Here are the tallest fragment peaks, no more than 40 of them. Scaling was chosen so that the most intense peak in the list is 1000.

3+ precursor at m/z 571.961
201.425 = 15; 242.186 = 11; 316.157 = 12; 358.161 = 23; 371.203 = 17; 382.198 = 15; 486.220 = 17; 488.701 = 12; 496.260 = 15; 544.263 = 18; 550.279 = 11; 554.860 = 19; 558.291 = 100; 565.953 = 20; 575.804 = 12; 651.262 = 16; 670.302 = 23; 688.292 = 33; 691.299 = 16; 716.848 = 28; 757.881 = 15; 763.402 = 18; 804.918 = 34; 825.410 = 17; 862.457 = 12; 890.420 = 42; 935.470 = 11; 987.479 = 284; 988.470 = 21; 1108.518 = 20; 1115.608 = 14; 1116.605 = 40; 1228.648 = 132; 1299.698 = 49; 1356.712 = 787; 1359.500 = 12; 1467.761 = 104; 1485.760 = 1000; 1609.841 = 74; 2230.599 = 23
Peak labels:
242.19 → internal-IK
358.16 → b3
486.22 → b5
558.29 → y11^2
565.95 → precursor-18^3
890.42 → y9
935.47 → b10-17
987.48 → y10
1228.65 → y12
1299.70 → y13
1356.71 → y14
1467.76 → y15-18
1485.76 → y15
Proposed peptide: DLEGAIKPGADDATNVK (prob. 90%)
PTMs: none; Elemental formula: C72H120N20O28; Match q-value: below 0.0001; Residues whose order the peaks leave open: D1-L2, G9-K17

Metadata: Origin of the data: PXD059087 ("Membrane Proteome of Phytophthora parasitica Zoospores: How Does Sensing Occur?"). organism=Phytophthora nicotianae. Recorded for this sample: material: zoospore flagella membrane fraction; time: zoospore stage; medium: V8 liquid medium, then 2% water agar for 7 days, zoospores released in water; extract: membrane-enriched (Mem-PER), SDS-PAGE gel band in-gel tryptic digest. The proteins were cleaved with trypsin. Instrument: timsTOF Pro.